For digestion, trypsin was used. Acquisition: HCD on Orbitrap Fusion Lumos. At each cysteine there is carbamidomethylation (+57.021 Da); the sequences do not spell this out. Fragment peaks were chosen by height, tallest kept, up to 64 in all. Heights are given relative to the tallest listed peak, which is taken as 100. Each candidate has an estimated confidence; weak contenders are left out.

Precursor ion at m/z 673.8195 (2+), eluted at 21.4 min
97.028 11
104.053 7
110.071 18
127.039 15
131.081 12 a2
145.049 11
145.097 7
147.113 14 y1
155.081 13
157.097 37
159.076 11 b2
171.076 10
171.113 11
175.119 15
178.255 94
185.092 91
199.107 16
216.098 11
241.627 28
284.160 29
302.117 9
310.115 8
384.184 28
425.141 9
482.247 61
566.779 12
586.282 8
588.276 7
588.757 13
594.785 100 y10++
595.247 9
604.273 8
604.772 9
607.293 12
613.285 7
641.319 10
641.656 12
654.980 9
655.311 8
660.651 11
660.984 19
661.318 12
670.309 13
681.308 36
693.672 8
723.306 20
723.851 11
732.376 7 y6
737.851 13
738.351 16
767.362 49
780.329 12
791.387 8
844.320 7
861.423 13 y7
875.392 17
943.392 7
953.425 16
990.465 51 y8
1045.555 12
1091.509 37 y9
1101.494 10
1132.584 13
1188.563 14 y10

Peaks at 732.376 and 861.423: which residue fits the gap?
Peak-to-peak difference 129.047; matches glutamate (E), residue mass 129.043.

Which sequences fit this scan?
SAPTEEEEEVVK
ID confidence: confident, 99%
Next best: none close

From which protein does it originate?
FERM, ARHGEF and pleckstrin domain-containing protein 1 (FARP1, Q9Y4F1), residues 445 to 456.

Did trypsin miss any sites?
Zero missed sites.